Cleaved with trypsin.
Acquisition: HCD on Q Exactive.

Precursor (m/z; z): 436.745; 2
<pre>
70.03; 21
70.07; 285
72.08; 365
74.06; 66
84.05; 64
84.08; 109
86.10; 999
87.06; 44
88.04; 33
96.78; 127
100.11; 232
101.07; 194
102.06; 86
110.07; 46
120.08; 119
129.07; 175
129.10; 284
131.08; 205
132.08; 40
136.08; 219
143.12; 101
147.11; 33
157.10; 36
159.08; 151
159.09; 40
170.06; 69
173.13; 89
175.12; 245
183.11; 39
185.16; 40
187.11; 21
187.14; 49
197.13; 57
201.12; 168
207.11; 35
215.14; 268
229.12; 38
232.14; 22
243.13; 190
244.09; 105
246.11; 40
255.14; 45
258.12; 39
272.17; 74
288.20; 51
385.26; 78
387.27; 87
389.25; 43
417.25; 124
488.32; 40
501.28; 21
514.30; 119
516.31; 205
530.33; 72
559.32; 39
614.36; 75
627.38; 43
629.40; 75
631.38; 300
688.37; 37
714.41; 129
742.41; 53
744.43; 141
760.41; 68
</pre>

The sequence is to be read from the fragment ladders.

Neutral precursor mass: 871.475 Da, from m/z 436.745 at charge 2+.

In the y series, reading runs from the C-terminus and begins at water plus a proton (19.018):
y1 175.12: +156.10 = R
y2 272.17: +97.05 = P
y3 385.26: +113.09 = L/I
y4 514.30: +129.04 = E
y5 627.38: +113.08 = L/I
y6 714.41: +87.03 = S
Step from the final y ion to the whole peptide (MH+): 158.07 = a gap, perhaps A + S, or G + T

b ladder, starting at 1.007 for a proton, read from the N-terminus:
b2 159.08: +158.07 = a gap, perhaps A + S, or G + T
b3 246.11: +87.03 = S

Reading, N- to C-terminus: [158.07 Da]SLELPR (unresolved stretches are given as masses). L stands for leucine or isoleucine, which have the same mass.

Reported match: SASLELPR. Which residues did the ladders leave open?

Gap 158.07 -> SA (158.069)
Total: 871.476 Da calculated, 871.475 Da from the precursor.

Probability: 99%
Assignments:
mz,ion
86.10,immonium L/I
70.07,immonium P
175.12,y1
131.08,a2
159.08,b2
714.41,y6
514.30,y4
102.06,immonium E
385.26,y3
272.17,y2
84.05,immonium E-H2O
255.14,y2-NH3
627.38,y5
246.11,b3